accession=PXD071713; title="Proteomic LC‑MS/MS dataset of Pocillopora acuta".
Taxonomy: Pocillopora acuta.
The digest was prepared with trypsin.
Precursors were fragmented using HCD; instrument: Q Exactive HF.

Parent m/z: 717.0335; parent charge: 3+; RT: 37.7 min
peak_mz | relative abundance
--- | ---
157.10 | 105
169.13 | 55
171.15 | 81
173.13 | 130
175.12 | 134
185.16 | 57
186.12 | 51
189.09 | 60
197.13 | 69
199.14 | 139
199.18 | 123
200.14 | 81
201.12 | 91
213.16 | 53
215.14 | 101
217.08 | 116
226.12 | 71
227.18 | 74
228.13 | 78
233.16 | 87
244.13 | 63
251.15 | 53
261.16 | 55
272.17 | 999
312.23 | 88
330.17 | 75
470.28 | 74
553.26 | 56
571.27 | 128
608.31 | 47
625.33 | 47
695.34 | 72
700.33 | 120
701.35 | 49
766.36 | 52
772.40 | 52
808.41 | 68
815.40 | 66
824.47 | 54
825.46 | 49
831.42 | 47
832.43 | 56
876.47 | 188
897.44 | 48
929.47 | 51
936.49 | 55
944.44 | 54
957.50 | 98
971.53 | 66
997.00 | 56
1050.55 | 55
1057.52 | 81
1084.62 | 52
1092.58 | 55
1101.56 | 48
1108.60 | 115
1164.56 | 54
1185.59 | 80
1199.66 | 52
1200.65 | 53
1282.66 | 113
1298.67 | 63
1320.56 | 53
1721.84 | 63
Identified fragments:
- y1 +R, 175.12
- y2 +P, 272.17
- y6, 701.35
- y7 +N, 815.40
- y8 +E, 944.44
- y9 +L, 1057.52
- y10 +Q, 1185.59
- y11 +L, 1298.67
- y14++ +DLH, 832.43
- y17++ +SLE, 997.00
- b2 +GV, 157.10
- b3 +S, 244.13
- b10, 1092.58
- b3-H2O, 226.12
- internal SLE, 330.17
Best candidate: GVSLEDLHLQLENSNLDPR [firm]
Modifications: none; Chemical formula: C91H149N27O33; Precursor mass error: -1.1 ppm; Bonds covered: 11 of 18; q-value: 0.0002; Measured neutral mass: 2148.079 Da